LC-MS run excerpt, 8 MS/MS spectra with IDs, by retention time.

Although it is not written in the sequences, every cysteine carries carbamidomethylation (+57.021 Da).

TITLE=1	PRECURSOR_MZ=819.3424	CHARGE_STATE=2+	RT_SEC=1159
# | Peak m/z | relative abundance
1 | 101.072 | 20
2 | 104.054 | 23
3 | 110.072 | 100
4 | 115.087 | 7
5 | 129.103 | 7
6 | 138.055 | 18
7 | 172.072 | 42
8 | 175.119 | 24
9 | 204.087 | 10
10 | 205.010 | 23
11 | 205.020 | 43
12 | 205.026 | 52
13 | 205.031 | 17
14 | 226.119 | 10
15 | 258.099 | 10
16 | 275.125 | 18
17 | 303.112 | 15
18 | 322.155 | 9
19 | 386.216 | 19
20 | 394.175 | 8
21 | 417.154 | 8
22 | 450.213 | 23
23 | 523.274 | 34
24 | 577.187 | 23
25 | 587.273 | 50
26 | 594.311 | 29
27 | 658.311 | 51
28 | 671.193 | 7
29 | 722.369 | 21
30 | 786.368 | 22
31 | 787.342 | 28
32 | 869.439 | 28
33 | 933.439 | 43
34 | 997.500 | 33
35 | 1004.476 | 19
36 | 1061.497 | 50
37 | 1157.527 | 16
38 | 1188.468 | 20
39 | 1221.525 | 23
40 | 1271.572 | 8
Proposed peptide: GNMNCGAFQAHQM[+15.9949]R
ID confidence: near certain
Mods: oxidation on M13; Precursor mass error: +2.8 ppm; Explained intensity: 77%; Cleavages seen: 12 of 13
Assignments:
m/z 175.12: y(1)
m/z 322.16: y(2)
m/z 450.21: y(3)
m/z 587.27: y(4)
m/z 658.31: y(5)
m/z 786.37: y(6)
m/z 933.44: y(7)
m/z 1004.48: y(8)
m/z 1061.50: y(9)
m/z 1221.53: y(10)
m/z 172.07: b(2)
m/z 303.11: b(3)
m/z 417.15: b(4)
m/z 577.19: b(5)
m/z 1188.47: b(11)
m/z 386.22: y(3)-CH4SO
m/z 523.27: y(4)-CH4SO
m/z 594.31: y(5)-CH4SO
m/z 722.37: y(6)-CH4SO
m/z 869.44: y(7)-CH4SO
m/z 997.50: y(9)-CH4SO
m/z 1157.53: y(10)-CH4SO
m/z 1271.57: y(11)-CH4SO
m/z 787.34: parent-CH4SO(2+)
m/z 101.07: imm Q
m/z 104.05: imm M
m/z 110.07: imm H

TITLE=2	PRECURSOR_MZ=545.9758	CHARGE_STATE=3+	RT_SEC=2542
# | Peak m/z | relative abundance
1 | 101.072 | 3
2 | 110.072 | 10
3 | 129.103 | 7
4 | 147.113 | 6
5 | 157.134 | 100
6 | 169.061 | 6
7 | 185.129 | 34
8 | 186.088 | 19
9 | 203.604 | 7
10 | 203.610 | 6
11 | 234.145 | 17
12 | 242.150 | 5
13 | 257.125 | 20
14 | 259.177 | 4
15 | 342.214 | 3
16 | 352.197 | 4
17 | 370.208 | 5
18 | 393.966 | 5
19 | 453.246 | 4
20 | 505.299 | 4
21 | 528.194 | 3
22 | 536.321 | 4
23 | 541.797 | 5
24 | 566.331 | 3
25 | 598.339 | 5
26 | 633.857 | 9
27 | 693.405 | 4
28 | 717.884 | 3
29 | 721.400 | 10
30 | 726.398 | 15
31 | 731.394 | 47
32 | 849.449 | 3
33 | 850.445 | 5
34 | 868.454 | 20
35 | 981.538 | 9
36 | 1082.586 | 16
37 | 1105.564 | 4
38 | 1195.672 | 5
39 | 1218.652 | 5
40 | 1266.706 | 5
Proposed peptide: ALGQAITLHPESAISK
ID confidence: near certain
Mods: none; Precursor mass error: +3.9 ppm; Explained intensity: 87%; Cleavages seen: 12 of 15
Assignments:
m/z 147.11: y(1)
m/z 234.15: y(2)
m/z 505.30: y(5)
m/z 731.39: y(7)
m/z 868.45: y(8)
m/z 981.54: y(9)
m/z 1082.59: y(10)
m/z 541.80: y(10)(2+)
m/z 1195.67: y(11)
m/z 598.34: y(11)(2+)
m/z 1266.71: y(12)
m/z 633.86: y(12)(2+)
m/z 726.40: y(14)(2+)
m/z 185.13: b(2)
m/z 242.15: b(3)
m/z 370.21: b(4)
m/z 1218.65: b(12)
m/z 129.10: y(1)-H2O
m/z 850.45: y(8)-H2O
m/z 717.88: y(14)-NH3(2+)
m/z 352.20: b(4)-H2O
m/z 536.32: b(6)-H2O
m/z 157.13: a(2)
m/z 342.21: a(4)
m/z 186.09: internal GQ
m/z 257.13: internal GQA
m/z 101.07: imm Q
m/z 110.07: imm H

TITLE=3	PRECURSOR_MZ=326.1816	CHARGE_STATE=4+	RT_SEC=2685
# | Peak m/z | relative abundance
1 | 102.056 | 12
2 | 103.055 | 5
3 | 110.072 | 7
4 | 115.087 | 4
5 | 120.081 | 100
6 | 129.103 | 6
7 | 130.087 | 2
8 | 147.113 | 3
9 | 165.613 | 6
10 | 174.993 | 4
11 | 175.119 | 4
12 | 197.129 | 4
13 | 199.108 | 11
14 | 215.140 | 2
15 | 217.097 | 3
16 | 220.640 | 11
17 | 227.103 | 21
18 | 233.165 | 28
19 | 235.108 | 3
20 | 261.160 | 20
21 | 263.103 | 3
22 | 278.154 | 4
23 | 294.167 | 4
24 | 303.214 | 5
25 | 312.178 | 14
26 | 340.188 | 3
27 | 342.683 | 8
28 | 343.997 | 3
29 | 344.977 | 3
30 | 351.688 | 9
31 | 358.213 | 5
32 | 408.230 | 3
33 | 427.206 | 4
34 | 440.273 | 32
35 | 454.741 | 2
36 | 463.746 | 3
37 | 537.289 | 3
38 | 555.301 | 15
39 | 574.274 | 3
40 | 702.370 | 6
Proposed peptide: LFPELFDHRK
ID confidence: near certain
Mods: none; Precursor mass error: +3.4 ppm; Explained intensity: 85%; Cleavages seen: 8 of 9
Assignments:
m/z 147.11: y(1)
m/z 303.21: y(2)
m/z 440.27: y(3)
m/z 220.64: y(3)(2+)
m/z 555.30: y(4)
m/z 278.15: y(4)(2+)
m/z 702.37: y(5)
m/z 351.69: y(5)(2+)
m/z 408.23: y(6)(2+)
m/z 261.16: b(2)
m/z 358.21: b(3)
m/z 129.10: y(1)-H2O
m/z 130.09: y(1)-NH3
m/z 537.29: y(4)-H2O
m/z 342.68: y(5)-H2O(2+)
m/z 463.75: y(7)-H2O(2+)
m/z 233.17: a(2)
m/z 199.11: internal PE-CO
m/z 227.10: internal PE
m/z 235.11: internal FD-CO
m/z 263.10: internal FD
m/z 294.17: internal HR
m/z 340.19: internal PEL
m/z 102.06: imm E
m/z 110.07: imm H
m/z 120.08: imm F

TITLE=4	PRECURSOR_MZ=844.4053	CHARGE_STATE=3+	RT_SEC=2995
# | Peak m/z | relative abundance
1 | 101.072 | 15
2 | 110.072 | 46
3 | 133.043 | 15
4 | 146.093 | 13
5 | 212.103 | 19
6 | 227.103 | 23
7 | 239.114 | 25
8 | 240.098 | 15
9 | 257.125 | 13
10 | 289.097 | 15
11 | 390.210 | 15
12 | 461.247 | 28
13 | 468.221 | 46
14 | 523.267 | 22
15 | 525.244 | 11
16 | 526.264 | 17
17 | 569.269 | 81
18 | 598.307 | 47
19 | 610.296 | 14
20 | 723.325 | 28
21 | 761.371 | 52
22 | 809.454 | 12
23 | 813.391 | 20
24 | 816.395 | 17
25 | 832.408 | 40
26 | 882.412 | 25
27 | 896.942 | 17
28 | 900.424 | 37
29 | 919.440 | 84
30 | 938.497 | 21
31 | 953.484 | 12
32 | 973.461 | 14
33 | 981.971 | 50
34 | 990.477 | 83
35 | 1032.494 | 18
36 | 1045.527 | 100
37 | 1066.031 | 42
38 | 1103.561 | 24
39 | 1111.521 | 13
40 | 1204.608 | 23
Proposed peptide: [+43.0058]-SSLHTPFSPNSETLASAYHANTR
ID confidence: near certain
Mods: carbamylation on the N-terminus; Precursor mass error: +4.1 ppm; Explained intensity: 65%; Cleavages seen: 14 of 22
Assignments:
m/z 390.21: y(3)
m/z 461.25: y(4)
m/z 598.31: y(5)
m/z 761.37: y(6)
m/z 832.41: y(7)
m/z 919.44: y(8)
m/z 990.48: y(9)
m/z 1103.56: y(10)
m/z 1204.61: y(11)
m/z 816.40: y(15)(2+)
m/z 981.97: y(18)(2+)
m/z 1032.49: y(19)(2+)
m/z 468.22: b(4)
m/z 569.27: b(5)
m/z 813.39: b(7)
m/z 900.42: b(8)
m/z 1111.52: b(10)
m/z 882.41: b(8)-H2O
m/z 212.10: internal PN
m/z 239.11: internal HT
m/z 110.07: imm H

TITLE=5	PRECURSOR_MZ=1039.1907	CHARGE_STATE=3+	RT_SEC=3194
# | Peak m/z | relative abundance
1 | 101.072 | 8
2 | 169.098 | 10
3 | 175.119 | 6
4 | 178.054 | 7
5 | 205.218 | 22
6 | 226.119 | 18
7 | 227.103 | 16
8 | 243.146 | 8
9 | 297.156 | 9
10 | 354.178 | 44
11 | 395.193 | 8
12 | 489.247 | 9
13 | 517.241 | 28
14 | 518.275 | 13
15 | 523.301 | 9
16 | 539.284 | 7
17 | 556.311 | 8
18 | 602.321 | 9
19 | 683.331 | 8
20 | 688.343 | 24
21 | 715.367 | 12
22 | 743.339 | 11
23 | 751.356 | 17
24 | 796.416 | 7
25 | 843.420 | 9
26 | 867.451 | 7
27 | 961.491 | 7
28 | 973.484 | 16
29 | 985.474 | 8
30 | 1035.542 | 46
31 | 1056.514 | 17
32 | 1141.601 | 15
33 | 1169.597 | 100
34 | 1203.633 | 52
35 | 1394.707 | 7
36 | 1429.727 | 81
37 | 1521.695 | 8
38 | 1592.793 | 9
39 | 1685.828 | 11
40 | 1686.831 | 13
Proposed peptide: SFREPAPAEALPQQYPEPAPAALCGPPPR selected as M+1
ID confidence: very likely
Mods: only the fixed ones; Explained intensity: 86%; Cleavages seen: 14 of 28
Assignments:
m/z 175.12: y(1)
m/z 523.30: y(5)
m/z 683.33: y(6)
m/z 796.42: y(7)
m/z 867.45: y(8)
m/z 1035.54: y(10)
m/z 518.28: y(10)(2+)
m/z 1203.63: y(12)
m/z 602.32: y(12)(2+)
m/z 1429.73: y(14)
m/z 715.37: y(14)(2+)
m/z 1592.79: y(15)
m/z 973.48: y(18)(2+)
m/z 688.34: b(6)
m/z 985.47: b(9)
m/z 1056.51: b(10)
m/z 1169.60: b(11)
m/z 1394.71: b(13)
m/z 1685.83: b(15)
m/z 843.42: b(15)(2+)
m/z 1141.60: a(11)
m/z 169.10: internal PA
m/z 226.12: internal PQ
m/z 227.10: internal EP
m/z 354.18: internal PQQ
m/z 395.19: internal EPAP
m/z 517.24: internal PQQY
m/z 743.34: internal PQQYPE
m/z 101.07: imm Q
m/z 1686.83: b(15)+i

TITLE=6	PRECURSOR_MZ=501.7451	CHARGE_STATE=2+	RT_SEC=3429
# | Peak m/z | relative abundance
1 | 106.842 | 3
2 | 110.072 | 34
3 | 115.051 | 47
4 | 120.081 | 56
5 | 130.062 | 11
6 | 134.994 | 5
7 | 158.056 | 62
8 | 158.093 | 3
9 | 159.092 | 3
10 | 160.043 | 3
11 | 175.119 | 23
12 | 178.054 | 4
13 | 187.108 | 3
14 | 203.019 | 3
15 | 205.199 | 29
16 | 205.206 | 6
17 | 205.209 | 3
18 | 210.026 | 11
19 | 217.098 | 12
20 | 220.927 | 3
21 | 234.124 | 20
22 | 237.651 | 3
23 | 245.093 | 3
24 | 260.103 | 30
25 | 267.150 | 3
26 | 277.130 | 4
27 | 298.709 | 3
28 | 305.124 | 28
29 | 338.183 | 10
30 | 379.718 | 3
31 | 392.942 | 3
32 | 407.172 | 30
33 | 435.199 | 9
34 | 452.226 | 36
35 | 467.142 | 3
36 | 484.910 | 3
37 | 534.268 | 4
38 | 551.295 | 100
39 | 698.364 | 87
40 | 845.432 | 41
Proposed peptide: [+43.0058]-NFFVNYR
ID confidence: near certain
Mods: carbamylation on the N-terminus; Precursor mass error: +3.7 ppm; Explained intensity: 63%; Cleavages seen: 6 of 6
Assignments:
m/z 175.12: y(1)
m/z 338.18: y(2)
m/z 452.23: y(3)
m/z 551.30: y(4)
m/z 698.36: y(5)
m/z 845.43: y(6)
m/z 158.06: b(1)
m/z 305.12: b(2)
m/z 158.09: y(1)-NH3
m/z 435.20: y(3)-NH3
m/z 534.27: y(4)-NH3
m/z 130.06: a(1)
m/z 277.13: a(2)
m/z 120.08: imm F

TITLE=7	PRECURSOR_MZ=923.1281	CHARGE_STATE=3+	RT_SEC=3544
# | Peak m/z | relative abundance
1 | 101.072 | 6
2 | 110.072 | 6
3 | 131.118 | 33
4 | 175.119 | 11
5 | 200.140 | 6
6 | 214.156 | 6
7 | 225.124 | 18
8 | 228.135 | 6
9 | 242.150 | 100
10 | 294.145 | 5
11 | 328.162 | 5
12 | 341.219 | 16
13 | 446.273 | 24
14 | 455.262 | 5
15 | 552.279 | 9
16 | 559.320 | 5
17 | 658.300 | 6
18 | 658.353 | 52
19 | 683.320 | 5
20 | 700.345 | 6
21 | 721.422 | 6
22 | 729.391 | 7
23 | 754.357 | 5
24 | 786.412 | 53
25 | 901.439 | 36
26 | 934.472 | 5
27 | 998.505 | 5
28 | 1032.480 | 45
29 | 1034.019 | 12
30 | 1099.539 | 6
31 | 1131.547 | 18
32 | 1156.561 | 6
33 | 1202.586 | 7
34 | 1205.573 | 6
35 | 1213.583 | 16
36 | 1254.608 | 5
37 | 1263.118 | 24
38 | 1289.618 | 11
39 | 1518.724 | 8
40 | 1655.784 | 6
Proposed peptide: IQVNNMAQVLHTQSAVMDGAPDSALR selected as M+1
ID confidence: very likely
Mods: none; Explained intensity: 90%; Cleavages seen: 19 of 25
Assignments:
m/z 175.12: y(1)
m/z 446.27: y(4)
m/z 658.35: y(6)
m/z 729.39: y(7)
m/z 786.41: y(8)
m/z 901.44: y(9)
m/z 1032.48: y(10)
m/z 1131.55: y(11)
m/z 1202.59: y(12)
m/z 1289.62: y(13)
m/z 1518.72: y(15)
m/z 1655.78: y(16)
m/z 934.47: y(18)(2+)
m/z 1034.02: y(20)(2+)
m/z 1099.54: y(21)(2+)
m/z 1156.56: y(22)(2+)
m/z 1213.58: y(23)(2+)
m/z 1263.12: y(24)(2+)
m/z 242.15: b(2)
m/z 341.22: b(3)
m/z 455.26: b(4)
m/z 700.35: b(6)
m/z 998.51: b(9)
m/z 1254.61: y(24)-NH3(2+)
m/z 225.12: b(2)-NH3
m/z 552.28: b(5)-NH3
m/z 683.32: b(6)-NH3
m/z 754.36: b(7)-NH3
m/z 214.16: a(2)
m/z 200.14: internal QV-CO
m/z 228.14: internal QV
m/z 328.16: internal VNN
m/z 101.07: imm Q
m/z 110.07: imm H

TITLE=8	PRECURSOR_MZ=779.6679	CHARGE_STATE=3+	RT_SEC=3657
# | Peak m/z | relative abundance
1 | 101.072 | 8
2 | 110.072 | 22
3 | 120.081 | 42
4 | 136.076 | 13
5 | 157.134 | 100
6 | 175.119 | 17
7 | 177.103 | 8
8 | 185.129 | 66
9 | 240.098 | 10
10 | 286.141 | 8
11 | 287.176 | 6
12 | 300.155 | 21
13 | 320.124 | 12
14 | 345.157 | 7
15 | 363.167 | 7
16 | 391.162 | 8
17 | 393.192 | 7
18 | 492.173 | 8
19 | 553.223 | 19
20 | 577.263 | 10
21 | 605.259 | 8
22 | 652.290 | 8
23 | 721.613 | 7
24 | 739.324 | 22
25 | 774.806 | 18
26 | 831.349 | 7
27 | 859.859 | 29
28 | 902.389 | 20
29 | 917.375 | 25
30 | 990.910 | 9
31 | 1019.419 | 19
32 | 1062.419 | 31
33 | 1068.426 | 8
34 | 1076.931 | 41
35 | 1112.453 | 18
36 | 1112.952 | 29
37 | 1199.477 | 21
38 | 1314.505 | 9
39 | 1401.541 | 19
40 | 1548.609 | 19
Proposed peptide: IADGFN[+0.9840]GIFSDHCYSVCSMR
ID confidence: near certain
Mods: deamidation on N6; Precursor mass error: +6.8 ppm; Explained intensity: 90%; Cleavages seen: 18 of 19
Assignments:
m/z 175.12: y(1)
m/z 393.19: y(3)
m/z 553.22: y(4)
m/z 652.29: y(5)
m/z 739.32: y(6)
m/z 902.39: y(7)
m/z 1062.42: y(8)
m/z 1199.48: y(9)
m/z 1314.51: y(10)
m/z 1401.54: y(11)
m/z 1548.61: y(12)
m/z 774.81: y(12)(2+)
m/z 831.35: y(13)(2+)
m/z 859.86: y(14)(2+)
m/z 917.38: y(15)(2+)
m/z 990.91: y(16)(2+)
m/z 1019.42: y(17)(2+)
m/z 1076.93: y(18)(2+)
m/z 1112.45: y(19)(2+)
m/z 185.13: b(2)
m/z 300.16: b(3)
m/z 1068.43: y(18)-NH3(2+)
m/z 157.13: a(2)
m/z 286.14: internal N[+0.9840]GI
m/z 320.12: internal DGF
m/z 391.16: internal ADGF
m/z 110.07: imm H
m/z 120.08: imm F
m/z 136.08: imm Y
m/z 1112.95: y(19)(2+)+i

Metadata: The analysed material came from Homo sapiens. The sample: strain: U2OS; material: cells; method: Q Exactive HF; fraction: F2. Proteolysis: trypsin. These are HCD spectra.